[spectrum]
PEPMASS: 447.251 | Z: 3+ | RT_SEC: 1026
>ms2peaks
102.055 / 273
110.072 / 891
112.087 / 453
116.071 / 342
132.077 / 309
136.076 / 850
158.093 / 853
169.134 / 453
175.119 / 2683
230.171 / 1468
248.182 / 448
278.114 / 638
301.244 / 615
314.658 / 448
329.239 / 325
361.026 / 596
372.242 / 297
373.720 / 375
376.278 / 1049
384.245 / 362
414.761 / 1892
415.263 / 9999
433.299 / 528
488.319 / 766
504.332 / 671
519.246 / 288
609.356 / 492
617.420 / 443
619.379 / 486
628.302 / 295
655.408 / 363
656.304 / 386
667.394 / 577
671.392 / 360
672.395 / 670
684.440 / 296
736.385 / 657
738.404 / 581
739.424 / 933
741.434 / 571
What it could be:
#1 (tmt)-EC(cam)HPVLVTR: highly likely
PTMs: a TMT 6/10/11-plex tag on the N-terminus and carbamidomethylation on C2 | Elemental formula: C55[13C]4H99N16[15N]O16S | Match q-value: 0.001
Peak identities: 175.119 is y1 | 488.319 is y4 | 684.440 is y6 | 519.246 is b2 | 656.304 is b3 | 158.093 is y1-NH3 | 628.302 is a3 | 102.055 is immonium E | 110.072 is immonium H | 112.087 is immonium R-NH3 | 230.171 is intact tag

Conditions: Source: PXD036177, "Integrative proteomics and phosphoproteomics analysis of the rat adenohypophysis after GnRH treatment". This sample is of Rattus norvegicus origin. The digestion used trypsin. Instrument: Q Exactive HF, HCD.